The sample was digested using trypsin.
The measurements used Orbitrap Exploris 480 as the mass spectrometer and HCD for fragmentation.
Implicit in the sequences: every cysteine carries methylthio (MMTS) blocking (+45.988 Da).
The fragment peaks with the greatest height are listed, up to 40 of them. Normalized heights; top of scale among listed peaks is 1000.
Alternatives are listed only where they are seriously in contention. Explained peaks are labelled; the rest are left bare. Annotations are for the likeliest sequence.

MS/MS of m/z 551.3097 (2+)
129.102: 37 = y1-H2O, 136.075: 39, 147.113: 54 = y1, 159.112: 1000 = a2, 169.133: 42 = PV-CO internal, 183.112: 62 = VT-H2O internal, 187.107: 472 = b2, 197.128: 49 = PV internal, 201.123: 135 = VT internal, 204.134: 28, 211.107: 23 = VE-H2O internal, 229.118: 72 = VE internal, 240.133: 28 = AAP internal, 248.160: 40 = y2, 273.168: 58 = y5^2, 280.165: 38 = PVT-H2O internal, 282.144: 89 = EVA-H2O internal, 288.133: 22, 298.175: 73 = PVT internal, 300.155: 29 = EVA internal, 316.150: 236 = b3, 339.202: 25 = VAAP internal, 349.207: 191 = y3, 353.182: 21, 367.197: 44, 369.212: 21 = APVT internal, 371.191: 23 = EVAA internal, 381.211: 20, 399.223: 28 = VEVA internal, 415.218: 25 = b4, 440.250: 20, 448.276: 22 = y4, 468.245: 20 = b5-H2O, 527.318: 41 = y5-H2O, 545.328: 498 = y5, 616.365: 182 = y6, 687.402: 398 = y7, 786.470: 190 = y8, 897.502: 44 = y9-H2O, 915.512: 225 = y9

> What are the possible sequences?
SVEVAAPVTTK
Probability: 99%

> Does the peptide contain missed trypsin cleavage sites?
None.

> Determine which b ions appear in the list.
b2, b3 and b4.

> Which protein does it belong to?
RRM domain-containing protein (AXG93_3040s1150, A0A176VZS7), residues 8 to 18 (shared; other genes: 1).